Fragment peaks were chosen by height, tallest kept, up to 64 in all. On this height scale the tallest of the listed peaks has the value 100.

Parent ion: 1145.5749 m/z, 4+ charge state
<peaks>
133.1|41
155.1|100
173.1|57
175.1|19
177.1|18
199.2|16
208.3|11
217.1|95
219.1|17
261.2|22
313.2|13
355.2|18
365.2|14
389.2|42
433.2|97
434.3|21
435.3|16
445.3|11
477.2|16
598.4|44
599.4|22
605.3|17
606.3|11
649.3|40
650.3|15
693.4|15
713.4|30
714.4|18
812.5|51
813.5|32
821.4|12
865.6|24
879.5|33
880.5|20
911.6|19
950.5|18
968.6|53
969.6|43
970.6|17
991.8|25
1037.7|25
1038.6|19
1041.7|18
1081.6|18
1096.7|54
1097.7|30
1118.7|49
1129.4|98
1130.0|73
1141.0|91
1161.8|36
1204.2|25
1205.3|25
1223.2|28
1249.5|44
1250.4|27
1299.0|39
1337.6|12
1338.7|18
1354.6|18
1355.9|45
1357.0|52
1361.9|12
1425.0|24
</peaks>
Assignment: ISM[Oxidation]FCHVEPEQVICVHDVSSIYRVPLLLEEQ[Deamidated]GVVDYFLR
Chance of being right: 0.10
Also possible: ISM[Oxidation]FCHVEPEQVICVHDVSSIYRVPLLLEEQGVVDYFLR picked at isotope +1 0.10; ISM[Oxidation]FCHVEPEQ[Deamidated]VICVHDVSSIYRVPLLLEEQGVVDYFLR 0.10
Fragment annotation (best match): {"a2+": 173.1, "y1+": 175.1, "b4-H2O+": 477.2, "y4+": 598.4, "y4+ iso1": 599.4, "y5+": 713.4, "y5+ iso1": 714.4, "y6+": 812.5, "y6+ iso1": 813.5, "y7+": 911.6, "y8-H2O+ or y24+++": 950.5, "y8+": 968.6, "b29+++": 1118.7, "b20++": 1129.4, "y21++ or y32+++": 1249.5, "y22++": 1299.0, "y11-H2O+": 1337.6, "y11-NH3+": 1338.7, "y24++": 1425.0}

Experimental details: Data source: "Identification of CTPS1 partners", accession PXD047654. Origin (species): Homo sapiens. The study asks which proteins associate with the CTP synthetase CTPS1. GFP-tagged CTPS1 or GFP alone was stably expressed in CTPS1-knockout HEK293T cells and pulled down with anti-GFP beads for interactor identification by LC-MS/MS, with four independent samples per bait. Sample conditions: strain: HEK293T; material: cells; extract: GFP-Trap immunoprecipitate, on-bead tryptic digest. Protein digestion was performed with trypsin. Instrument and fragmentation method: Orbitrap Fusion, HCD. The fragment scans are low resolution (about ±0.5 m/z).